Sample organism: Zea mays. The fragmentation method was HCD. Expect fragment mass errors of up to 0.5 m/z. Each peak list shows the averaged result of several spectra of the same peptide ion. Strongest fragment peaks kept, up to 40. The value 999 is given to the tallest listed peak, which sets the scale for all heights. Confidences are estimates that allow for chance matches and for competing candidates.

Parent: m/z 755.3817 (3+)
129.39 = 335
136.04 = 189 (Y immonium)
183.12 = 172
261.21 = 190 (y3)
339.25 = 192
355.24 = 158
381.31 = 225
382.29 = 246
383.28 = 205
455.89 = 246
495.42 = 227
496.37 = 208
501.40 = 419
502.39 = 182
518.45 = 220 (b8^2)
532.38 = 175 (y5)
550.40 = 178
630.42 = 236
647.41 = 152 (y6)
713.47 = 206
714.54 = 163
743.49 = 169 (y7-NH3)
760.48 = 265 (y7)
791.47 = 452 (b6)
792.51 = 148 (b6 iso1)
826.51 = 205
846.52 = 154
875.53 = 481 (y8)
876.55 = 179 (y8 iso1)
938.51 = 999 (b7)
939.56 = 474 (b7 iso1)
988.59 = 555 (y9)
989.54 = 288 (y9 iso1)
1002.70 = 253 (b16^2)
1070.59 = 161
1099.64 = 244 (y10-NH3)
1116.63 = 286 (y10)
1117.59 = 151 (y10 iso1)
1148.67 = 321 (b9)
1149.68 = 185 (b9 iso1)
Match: INDRYEFPLQLDLDRDGGK (0.99)
Calculated monoisotopic mass: 2263.1233 Da; Explained intensity: 61%; Backbone bonds with an ion: 10 of 18